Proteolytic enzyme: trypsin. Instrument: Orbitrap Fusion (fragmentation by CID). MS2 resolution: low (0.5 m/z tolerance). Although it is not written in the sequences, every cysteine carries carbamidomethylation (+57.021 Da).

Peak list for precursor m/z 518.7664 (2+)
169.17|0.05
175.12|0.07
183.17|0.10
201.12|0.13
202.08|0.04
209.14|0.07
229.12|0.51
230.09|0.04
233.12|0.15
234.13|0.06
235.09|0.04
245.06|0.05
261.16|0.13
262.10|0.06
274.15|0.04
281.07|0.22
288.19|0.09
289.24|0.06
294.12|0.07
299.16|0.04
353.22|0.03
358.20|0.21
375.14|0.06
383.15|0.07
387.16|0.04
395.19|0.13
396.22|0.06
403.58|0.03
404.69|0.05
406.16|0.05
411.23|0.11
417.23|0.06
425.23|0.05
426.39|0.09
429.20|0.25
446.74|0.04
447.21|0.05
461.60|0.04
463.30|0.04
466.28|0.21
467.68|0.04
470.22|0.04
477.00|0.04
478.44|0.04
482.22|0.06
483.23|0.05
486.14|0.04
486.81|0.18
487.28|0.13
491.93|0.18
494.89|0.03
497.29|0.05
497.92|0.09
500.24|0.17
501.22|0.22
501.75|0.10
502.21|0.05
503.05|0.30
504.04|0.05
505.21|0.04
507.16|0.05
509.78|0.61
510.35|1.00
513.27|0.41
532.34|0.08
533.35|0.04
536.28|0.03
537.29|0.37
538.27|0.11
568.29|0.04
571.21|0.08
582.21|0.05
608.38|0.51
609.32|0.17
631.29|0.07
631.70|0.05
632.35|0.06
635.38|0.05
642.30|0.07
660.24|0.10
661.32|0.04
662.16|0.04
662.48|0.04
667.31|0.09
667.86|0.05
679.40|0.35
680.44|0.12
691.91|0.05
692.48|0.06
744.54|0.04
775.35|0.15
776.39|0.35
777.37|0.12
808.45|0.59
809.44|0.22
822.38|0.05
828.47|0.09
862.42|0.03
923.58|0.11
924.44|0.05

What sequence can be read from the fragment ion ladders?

Precursor (2+) at m/z 518.7664: neutral mass 1035.518 Da.

y series, read from the C-terminus, starting from water plus a proton (19.018):
y2 294.12: +275.10 = possibly C(+57.02) + D, or F + K/Q, or K/Q + M(+15.99) (order not shown)
y3 395.19: +101.07 = T
y4 466.28: +71.09 = A
y5 537.29: +71.01 = A
y6 608.38: +71.09 = A
y7 679.40: +71.02 = A
y8 808.45: +129.05 = E
y9 923.58: +115.13 = D
Subtract the last y ion from the whole peptide (MH+): 112.95 = L/I

Reading the b ions from the N-terminus, with a proton (1.007) as the start:
b2 229.12: +228.11 = possibly D + L/I, or E + V, or M + P, or N + N (order not shown)
b3 358.20: +129.08 = E
b4 429.20: +71.00 = A
b5 500.24: +71.04 = A
b6 571.21: +70.97 = A
b7 642.30: +71.09 = A
The gap from the last b ion to the whole peptide (MH+, less water) is 376.21, which corresponds to a gap (residues unknown)

These steps get as far as LDEAAAAT[275.10], leaving the gaps open. I and L are not distinguished.

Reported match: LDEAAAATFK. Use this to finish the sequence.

275.10: FK, 275.163 by calculation
The peptide's calculated mass is 1035.524 Da.

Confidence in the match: firm, 99%
Ions assigned: y2+ 294.12, y3+ 395.19, y4+ 466.28, y5+ 537.29, y6+ 608.38, y7+ 679.40, y8+ 808.45, y9+ 923.58, b2+ 229.12, b3+ 358.20, b4+ 429.20, b5+ 500.24, b6+ 571.21, b7+ 642.30, b4-H2O+ 411.23, b5-H2O+ 482.22, a2+ 201.12, parent-H2O++ 509.78, y5+ iso1 538.27, y6+ iso1 609.32, y7+ iso1 680.44, y8+ iso1 809.44, y9+ iso1 924.44